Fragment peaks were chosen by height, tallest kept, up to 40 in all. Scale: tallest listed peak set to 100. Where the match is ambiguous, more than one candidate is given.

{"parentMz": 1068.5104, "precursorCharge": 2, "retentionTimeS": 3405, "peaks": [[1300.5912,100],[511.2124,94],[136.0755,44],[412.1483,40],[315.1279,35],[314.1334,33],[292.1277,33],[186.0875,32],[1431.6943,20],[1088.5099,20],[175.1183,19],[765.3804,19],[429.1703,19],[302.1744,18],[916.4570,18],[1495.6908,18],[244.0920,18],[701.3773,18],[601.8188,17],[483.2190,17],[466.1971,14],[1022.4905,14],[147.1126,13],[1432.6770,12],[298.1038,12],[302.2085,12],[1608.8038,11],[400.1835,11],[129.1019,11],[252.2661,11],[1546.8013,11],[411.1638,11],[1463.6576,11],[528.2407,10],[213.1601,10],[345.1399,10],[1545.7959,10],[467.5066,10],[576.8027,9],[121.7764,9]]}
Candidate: QDANVLGSESEQLSAM(ox)EIAK, probability 0.90
Chemical formula: C87H146N24O36S; Calculated mass: 2135.0052 Da; Precursor error: +0.5 ppm; Share of listed intensity explained: 42%; Backbone bonds with an ion: 7 of 19; Source protein: Nucleoprotein TPR/MLP1 domain-containing protein (PHATRDRAFT_35556, B7FZR5); Position in protein: 564-583; Species: Phaeodactylum tricornutum; Neutral mass: 2135.006 Da; Residues whose order the peaks leave open: Q1-D2, G7-L13, S14-A19
Interpreted peaks:
511.2124,b5-NH3
412.1483,b4-NH3
315.1279,b3
1431.6943,y14-CH4SO
765.3804,y7
429.1703,b4
1495.6908,y14
244.0920,b2
701.3773,y7-CH4SO
147.1126,y1
298.1038,b3-NH3
400.1835,internal-DANV
129.1019,y1-H2O
411.1638,b4-H2O
528.2407,b5
345.1399,internal-SEQ

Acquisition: The material is from Phaeodactylum tricornutum. The sample: strain: Pt1 CCMP2561; material: cells; time: 7 days. Cleaved with trypsin. Recorded with HCD fragmentation (instrument: Q Exactive HF).